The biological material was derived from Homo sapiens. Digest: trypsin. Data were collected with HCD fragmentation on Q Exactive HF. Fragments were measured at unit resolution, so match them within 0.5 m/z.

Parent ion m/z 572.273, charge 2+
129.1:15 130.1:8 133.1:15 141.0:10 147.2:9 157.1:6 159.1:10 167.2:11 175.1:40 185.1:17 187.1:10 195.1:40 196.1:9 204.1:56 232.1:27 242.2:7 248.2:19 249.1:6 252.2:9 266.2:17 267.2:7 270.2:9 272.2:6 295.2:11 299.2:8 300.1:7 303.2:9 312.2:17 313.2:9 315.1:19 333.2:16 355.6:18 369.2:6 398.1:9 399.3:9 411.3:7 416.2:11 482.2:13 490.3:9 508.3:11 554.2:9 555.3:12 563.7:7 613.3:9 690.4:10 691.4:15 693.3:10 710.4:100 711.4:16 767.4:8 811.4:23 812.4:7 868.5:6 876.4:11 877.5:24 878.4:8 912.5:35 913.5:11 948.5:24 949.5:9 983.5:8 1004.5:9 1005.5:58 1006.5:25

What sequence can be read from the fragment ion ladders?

Charge 2+ and m/z 572.273 put the neutral mass of the precursor at 1142.531 Da.

y ions read from the C-terminal end; the starting point is water plus a proton (19.018):
y1 175.1: +156.1 = R
y2 312.2: +137.1 = H
y3 411.3: +99.1 = V
y4 482.2: +70.9 = A
y5 613.3: +131.1 = M
y6 710.4: +97.1 = P
y7 811.4: +101.0 = T
y8 912.5: +101.1 = T
y9 983.5: +71.0 = A
Interval from the last y ion to the full peptide (MH+): 160.0 = C(+57.02)

b ions: N-terminus first, starting mass one proton (1.007):
b2 232.1: +231.1 = a gap that fits A + C(+57.02) (order open)
b3 333.2: +101.1 = T

matched_peptide = C(+57.02)ATTPMAVHR; calculated_mass = 1142.532 Da.

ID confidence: 99%
Marked peaks:
a1+	133.1
y1-H2O+	157.1
y1+	175.1
a2+	204.1
b2+	232.1
y2+	312.2
b3-H2O+	315.1
b3+	333.2
y3+	411.3
b4-H2O+	416.2
y4+	482.2
y5+	613.3
y6+	710.4
y6+ M+1	711.4
y7+	811.4
y7+ M+1	812.4
y8+	912.5
y8+ M+1	913.5
y9+	983.5